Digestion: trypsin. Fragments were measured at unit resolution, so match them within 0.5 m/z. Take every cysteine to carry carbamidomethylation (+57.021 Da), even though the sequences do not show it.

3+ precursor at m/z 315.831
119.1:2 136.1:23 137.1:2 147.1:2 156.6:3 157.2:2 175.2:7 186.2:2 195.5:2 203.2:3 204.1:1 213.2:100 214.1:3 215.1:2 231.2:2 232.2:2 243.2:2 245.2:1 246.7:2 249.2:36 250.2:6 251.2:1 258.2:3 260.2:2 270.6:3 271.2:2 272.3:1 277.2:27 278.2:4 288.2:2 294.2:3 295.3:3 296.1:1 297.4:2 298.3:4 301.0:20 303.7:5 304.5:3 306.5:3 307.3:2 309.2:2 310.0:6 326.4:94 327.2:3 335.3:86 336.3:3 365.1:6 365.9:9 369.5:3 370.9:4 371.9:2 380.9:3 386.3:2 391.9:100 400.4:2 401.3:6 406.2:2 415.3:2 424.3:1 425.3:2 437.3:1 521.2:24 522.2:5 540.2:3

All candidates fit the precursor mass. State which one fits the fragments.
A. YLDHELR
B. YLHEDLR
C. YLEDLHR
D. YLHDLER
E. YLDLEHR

(C)
For the b and y ions, the match counts are 6 for A, 7 for B, 12 for C, 6 for D and 6 for E.

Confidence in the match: 0.99
What each peak is: 136.1 -> immonium Y, 175.2 -> y_1, 213.2 -> y_3++, 249.2 -> a_2, 277.2 -> b_2, 326.4 -> y_5-H2O++, 335.3 -> y_5++, 391.9 -> y_6++, 521.2 -> b_4, 522.2 -> b_4 isotope, 540.2 -> y_4